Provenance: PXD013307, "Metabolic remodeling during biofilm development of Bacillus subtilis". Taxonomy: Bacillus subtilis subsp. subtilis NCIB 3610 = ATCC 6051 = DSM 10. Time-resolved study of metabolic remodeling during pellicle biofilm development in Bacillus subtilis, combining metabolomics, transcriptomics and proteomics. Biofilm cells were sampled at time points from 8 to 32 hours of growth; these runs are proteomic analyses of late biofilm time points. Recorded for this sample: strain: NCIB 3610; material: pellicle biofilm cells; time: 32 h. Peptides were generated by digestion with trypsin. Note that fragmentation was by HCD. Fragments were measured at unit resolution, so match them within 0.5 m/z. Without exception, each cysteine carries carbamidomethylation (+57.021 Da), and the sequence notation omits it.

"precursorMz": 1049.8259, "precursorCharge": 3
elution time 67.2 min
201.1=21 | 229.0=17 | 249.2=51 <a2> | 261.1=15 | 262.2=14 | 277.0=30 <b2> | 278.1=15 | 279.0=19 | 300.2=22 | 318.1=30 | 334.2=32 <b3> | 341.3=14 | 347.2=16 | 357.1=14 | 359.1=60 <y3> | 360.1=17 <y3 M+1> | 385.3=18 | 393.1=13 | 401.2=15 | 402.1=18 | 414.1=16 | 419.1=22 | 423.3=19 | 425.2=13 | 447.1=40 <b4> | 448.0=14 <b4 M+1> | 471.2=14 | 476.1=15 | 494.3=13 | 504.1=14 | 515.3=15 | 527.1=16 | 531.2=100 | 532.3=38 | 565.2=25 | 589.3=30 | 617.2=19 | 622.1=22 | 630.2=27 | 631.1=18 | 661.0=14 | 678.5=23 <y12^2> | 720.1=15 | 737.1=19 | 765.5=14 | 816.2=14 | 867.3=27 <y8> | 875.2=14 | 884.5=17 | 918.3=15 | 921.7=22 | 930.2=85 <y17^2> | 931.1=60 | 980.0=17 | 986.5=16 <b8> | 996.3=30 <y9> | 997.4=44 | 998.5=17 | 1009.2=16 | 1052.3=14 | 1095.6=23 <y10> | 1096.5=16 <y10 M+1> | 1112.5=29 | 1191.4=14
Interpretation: YIGIMM[Oxidation]NFFGVPSFDGIFVEGHNAEPDK (prob. 60%); else YIGIM[Oxidation]MNFFGVPSFDGIFVEGHNAEPDK (prob. 25%)
Protein: FMN-dependent NADH:quinone oxidoreductase 2 (azoR2, O32224) | Species: Bacillus subtilis